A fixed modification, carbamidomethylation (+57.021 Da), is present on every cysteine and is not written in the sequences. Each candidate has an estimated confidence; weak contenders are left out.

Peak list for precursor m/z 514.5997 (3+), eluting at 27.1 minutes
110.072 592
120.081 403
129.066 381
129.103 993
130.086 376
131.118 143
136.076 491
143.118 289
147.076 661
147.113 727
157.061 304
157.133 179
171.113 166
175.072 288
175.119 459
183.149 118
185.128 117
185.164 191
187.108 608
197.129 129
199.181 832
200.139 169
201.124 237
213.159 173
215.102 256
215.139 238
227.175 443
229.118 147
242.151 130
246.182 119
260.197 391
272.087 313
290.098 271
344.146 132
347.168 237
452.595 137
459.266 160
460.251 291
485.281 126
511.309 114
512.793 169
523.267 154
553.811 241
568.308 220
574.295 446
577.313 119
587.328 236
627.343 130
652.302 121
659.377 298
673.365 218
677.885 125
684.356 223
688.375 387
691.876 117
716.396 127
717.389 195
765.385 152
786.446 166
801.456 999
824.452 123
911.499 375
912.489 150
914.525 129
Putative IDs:
* SSDVELSNHAIELK | almost certain, 99%
Modifications: none
Chemical formula: C65H108N18O25
Calculated mass: 1540.7733 Da
Precursor error: +2.6 ppm
Explained intensity: 34%
Bonds covered: 7 of 13
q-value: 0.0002
Protein: TIGR00255 family protein (ANACAC_01880, B0ME85)
Protein positions: 266-279
Annotated peaks: imm(H) (110.072) | y1-H2O (129.103) | y1-NH3 (130.086) | a2 (147.076) | y1 (147.113) | b2-H2O (157.061) | b2 (175.072) | y2 (260.197) | b3-H2O (272.087) | b3 (290.098) | internal DVE (344.146) | y9²⁺ (512.793) | y10-H2O²⁺ (568.308) | y10²⁺ (577.313) | y12²⁺ (684.356) | y8 (911.499)

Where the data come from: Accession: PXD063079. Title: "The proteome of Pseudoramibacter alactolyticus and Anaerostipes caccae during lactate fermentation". Organisms in this study: Anaerostipes caccae and Pseudoramibacter alactolyticus. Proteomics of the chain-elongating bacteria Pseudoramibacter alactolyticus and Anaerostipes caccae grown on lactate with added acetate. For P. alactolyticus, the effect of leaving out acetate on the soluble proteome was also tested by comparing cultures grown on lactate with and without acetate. Recorded for this sample: material: cells; time: mid-exponential phase. Proteins were subjected to digestion with trypsin. Measured on Q Exactive (HCD).